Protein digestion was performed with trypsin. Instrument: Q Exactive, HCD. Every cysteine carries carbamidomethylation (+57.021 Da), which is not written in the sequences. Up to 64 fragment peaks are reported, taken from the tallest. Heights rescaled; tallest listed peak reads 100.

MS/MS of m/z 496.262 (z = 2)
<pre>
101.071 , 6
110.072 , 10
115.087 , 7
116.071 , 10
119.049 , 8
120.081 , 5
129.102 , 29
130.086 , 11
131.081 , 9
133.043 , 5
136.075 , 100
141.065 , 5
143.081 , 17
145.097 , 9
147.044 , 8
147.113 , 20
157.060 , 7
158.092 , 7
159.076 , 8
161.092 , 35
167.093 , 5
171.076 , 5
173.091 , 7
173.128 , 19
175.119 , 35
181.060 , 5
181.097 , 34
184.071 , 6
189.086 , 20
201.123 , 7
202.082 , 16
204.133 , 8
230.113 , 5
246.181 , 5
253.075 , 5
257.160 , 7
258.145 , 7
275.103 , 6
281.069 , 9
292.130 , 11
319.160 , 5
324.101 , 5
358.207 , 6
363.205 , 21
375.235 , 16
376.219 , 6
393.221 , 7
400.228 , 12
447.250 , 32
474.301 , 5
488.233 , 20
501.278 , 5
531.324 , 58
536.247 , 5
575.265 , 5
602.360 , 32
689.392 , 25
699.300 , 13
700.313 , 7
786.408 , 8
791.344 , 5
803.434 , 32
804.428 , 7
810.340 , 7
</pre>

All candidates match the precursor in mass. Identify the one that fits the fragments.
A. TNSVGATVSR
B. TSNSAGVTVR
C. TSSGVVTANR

B, namely TSNSAGVTVR. Matched b and y ions: 2 for A, 8 for B and 3 for C.

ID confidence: near certain
Annotated peaks: 175.119 [y1]; 375.235 [y3]; 474.301 [y4]; 531.324 [y5]; 602.360 [y6]; 689.392 [y7]; 803.434 [y8]; 189.086 [b2]; 158.092 [y1-17]; 257.160 [y2-17]; 358.207 [y3-17]; 786.408 [y8-17]; 171.076 [b2-18]; 161.092 [a2]; 258.145 [int GVT]